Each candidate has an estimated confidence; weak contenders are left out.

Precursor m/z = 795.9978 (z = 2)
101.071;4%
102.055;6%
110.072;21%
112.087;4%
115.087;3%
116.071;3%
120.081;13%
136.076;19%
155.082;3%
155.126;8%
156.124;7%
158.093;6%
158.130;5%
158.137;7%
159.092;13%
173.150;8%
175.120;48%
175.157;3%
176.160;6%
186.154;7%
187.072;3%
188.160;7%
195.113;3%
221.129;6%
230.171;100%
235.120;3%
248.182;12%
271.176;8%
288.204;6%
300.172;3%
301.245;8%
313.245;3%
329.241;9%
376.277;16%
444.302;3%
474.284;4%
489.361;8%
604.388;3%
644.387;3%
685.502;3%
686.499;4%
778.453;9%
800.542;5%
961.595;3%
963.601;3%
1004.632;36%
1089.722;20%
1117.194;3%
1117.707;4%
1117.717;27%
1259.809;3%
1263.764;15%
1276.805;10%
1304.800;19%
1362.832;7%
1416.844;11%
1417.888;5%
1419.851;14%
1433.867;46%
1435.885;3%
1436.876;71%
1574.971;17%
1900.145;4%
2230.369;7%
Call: [+229.1629]-VK[+229.1629]NFGIWLR
Match confidence: 99%
Molecular formula: C71[13C]8H125N17[15N]2O15 | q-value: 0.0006 | Protein's organism: Homo sapiens | Precursor neutral mass: 1589.981 Da | Stretches of unproven order: none
Peak identities:
101.071;4% <unassigned>
102.055;6% <unassigned>
110.072;21% <unassigned>
112.087;4% <Imm-R-NH3>
115.087;3% <unassigned>
116.071;3% <unassigned>
120.081;13% <Imm-F>
136.076;19% <unassigned>
155.082;3% <unassigned>
155.126;8% <unassigned>
156.124;7% <unassigned>
158.093;6% <y1-NH3+>
158.130;5% <unassigned>
158.137;7% <unassigned>
159.092;13% <Imm-W>
173.150;8% <unassigned>
175.120;48% <y1+>
175.157;3% <unassigned>
176.160;6% <unassigned>
186.154;7% <unassigned>
187.072;3% <unassigned>
188.160;7% <unassigned>
195.113;3% <unassigned>
221.129;6% <unassigned>
230.171;100% <cleaved tag>
235.120;3% <unassigned>
248.182;12% <unassigned>
271.176;8% <y2-NH3+>
288.204;6% <y2+>
300.172;3% <unassigned>
301.245;8% <a1+>
313.245;3% <unassigned>
329.241;9% <b1+>
376.277;16% <unassigned>
444.302;3% <unassigned>
474.284;4% <y3+>
489.361;8% <unassigned>
604.388;3% <unassigned>
644.387;3% <y5+>
685.502;3% <unassigned>
686.499;4% <b2+>
778.453;9% <unassigned>
800.542;5% <b3+>
961.595;3% <unassigned>
963.601;3% <unassigned>
1004.632;36% <b5+>
1089.722;20% <a6+>
1117.194;3% <unassigned>
1117.707;4% <unassigned>
1117.717;27% <b6+>
1259.809;3% <unassigned>
1263.764;15% <unassigned>
1276.805;10% <unassigned>
1304.800;19% <unassigned>
1362.832;7% <unassigned>
1416.844;11% <unassigned>
1417.888;5% <unassigned>
1419.851;14% <unassigned>
1433.867;46% <unassigned>
1435.885;3% <unassigned>
1436.876;71% <unassigned>
1574.971;17% <unassigned>
1900.145;4% <unassigned>
2230.369;7% <unassigned>

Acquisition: The sample originates from Homo sapiens. Experimental condition: strain: iPSC line with NKX2-1 GFP and SFTPC tdTomato reporters; material: iPSC-derived alveolar epithelial type 2 cells; genotype: doxycycline-inducible KRAS G12D in AAVS1; extract: whole proteome; tmt mix: doxycycline vs vehicle. Digest: trypsin. Data acquired on Q Exactive HF-X. Multiply charged fragments may be listed at their singly charged m/z, since the data were charge-deconvoluted.